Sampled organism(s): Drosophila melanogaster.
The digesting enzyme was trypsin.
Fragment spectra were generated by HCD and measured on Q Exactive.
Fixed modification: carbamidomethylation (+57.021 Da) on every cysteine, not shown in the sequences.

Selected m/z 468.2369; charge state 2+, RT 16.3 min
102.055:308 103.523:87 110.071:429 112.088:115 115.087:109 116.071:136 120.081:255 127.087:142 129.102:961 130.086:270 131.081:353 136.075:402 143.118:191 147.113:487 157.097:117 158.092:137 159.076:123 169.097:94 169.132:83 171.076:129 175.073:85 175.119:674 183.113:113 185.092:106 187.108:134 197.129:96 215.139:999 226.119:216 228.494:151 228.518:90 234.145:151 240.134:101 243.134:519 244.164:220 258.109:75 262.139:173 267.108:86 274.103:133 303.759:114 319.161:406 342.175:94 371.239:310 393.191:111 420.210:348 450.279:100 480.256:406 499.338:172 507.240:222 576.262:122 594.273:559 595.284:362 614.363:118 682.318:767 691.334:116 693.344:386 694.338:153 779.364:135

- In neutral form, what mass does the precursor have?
  934.459 Da. Working: subtract the proton mass 1.00728 from the m/z, then multiply by 2.

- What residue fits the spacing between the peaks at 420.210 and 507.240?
  Observed difference: 87.030. Matching residue: serine (S). Residue mass: 87.032.

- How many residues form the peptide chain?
  9 residues long.

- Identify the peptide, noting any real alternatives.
  LEVSSTGDK
Match confidence: 0.99

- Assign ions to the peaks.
  imm(E) at 102.055, y_1-18 at 129.102, y_1-17 at 130.086, y_1 at 147.113, a_2 at 215.139, b_2 at 243.134, y_2 at 262.139, internal-TGD at 274.103, y_3 at 319.161, y_4 at 420.210, y_5 at 507.240, y_6-18 at 576.262, y_6 at 594.273, y_7 at 693.344